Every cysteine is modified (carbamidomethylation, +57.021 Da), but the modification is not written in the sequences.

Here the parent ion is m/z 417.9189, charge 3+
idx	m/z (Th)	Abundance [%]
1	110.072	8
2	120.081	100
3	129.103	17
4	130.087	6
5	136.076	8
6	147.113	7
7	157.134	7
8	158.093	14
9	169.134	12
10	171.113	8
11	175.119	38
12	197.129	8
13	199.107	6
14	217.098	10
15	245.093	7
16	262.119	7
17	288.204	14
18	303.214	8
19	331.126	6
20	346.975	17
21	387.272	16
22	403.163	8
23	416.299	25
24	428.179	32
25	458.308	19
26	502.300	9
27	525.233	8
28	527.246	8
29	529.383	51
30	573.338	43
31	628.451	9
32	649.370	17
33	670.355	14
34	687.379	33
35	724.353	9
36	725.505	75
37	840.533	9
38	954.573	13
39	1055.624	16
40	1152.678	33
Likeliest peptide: VPTNDPVILKR - 99%
PTMs: none; Precursor error: +0.2 ppm; Cleavages seen: 10 of 10; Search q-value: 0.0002; Taxon: Enterobacter cloacae; Neutral mass: 1250.735 Da
Marked peaks:
y1-NH3	158.093
a2	169.134
int PT-CO	171.113
y1	175.119
b2	197.129
int PT	199.107
y2	303.214
int TND	331.126
y3	416.299
int PTND	428.179
int PTNDP	525.233
b5	527.246
y4	529.383
y5	628.451
y6	725.505
y7	840.533
y8	954.573
y9	1055.624
y10	1152.678

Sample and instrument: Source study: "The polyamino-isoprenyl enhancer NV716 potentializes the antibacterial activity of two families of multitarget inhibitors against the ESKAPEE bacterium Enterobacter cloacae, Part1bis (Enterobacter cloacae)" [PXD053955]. The biological source of the sample is Enterobacter cloacae. The sample: strain: ATCC 23355; material: cell lysate; extract: streptavidin enrichment of click-labelled proteins. Enzyme: trypsin. Instrument used: Q Exactive Plus. Multiply charged fragments may be listed at their singly charged m/z, since the data were charge-deconvoluted.